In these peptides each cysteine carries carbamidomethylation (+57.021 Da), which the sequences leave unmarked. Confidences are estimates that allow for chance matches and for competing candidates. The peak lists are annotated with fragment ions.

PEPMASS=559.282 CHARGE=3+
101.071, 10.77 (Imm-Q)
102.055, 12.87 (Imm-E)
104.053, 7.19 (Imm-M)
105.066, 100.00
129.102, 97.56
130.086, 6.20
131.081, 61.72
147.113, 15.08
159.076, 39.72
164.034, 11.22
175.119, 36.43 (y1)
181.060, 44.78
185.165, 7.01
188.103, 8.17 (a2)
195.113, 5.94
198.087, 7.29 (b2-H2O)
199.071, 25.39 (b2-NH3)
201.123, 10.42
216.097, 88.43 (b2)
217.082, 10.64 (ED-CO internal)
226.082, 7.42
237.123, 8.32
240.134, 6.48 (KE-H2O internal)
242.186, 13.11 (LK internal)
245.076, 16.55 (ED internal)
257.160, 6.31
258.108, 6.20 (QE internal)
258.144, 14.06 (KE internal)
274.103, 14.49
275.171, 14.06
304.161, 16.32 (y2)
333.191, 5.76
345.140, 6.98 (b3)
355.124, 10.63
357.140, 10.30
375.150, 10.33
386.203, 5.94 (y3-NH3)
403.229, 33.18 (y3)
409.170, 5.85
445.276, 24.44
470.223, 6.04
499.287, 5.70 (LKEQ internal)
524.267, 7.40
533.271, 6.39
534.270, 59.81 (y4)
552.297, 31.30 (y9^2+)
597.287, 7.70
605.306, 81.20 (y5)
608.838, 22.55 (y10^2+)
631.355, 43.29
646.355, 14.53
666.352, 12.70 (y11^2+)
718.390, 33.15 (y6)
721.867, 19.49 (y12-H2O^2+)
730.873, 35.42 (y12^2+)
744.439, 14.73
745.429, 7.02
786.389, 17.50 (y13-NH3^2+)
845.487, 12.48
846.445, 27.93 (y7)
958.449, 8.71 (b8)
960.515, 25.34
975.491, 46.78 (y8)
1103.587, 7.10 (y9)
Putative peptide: SQEDLKEQLAMVER [99%]
Elemental formula: C69H118N20O26S | Calculated monoisotopic mass: 1674.8247 Da | Share of listed intensity explained: 53% | Observed mass: 1674.824 Da | Order taken from the database: S1-Q2

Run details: Sampled organism(s): Homo sapiens. Conditions of this sample: method: strong cation exchange fractionation; extract: strong cation exchange peptide fraction; fraction: SCX fraction 4. Peptides were generated by digestion with trypsin. Acquired with HCD fragmentation.